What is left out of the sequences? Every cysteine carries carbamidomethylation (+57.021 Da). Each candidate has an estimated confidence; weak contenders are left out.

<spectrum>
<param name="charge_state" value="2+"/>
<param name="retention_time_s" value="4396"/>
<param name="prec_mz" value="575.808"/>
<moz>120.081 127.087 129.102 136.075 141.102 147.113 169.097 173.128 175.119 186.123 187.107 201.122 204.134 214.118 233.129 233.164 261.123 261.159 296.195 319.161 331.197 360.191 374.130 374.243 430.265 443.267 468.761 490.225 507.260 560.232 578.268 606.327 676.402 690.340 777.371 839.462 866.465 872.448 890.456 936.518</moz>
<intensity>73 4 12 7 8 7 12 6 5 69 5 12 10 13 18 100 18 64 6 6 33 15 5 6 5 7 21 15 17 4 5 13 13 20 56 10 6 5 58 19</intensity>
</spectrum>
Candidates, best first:
1) FLLSISGNDGK, probability 99%
Mods: none | Monoisotopic mass: 1149.6030 Da | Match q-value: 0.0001
Fragment assignments:
  233.164 a2
  120.081 imm F
  186.123 y2-H2O
  261.159 b2
  890.456 y9
  777.371 y8
  690.340 y7
  490.225 y5
  201.122 internal LS
  129.102 y1-H2O
  204.134 y2
  147.113 y1
  443.267 b4-H2O
  173.128 internal LS-CO
  374.243 b3
  319.161 y3
  374.130 internal SGND
  187.107 y2-NH3
  872.448 y9-H2O
  560.232 y6-NH3
Another precursor seems to contribute: NVPYVFVPSK, charge 2, m/z 575.32; its peaks: b2 214.118, y3 331.197, y4 430.265, y6 676.402, y7 839.462, y8 936.518

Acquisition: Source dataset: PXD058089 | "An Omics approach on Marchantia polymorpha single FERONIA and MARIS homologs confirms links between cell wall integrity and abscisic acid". Sample origin: Marchantia polymorpha. The digest was prepared with trypsin. The spectra come from Q Exactive Plus, and fragmentation was by HCD.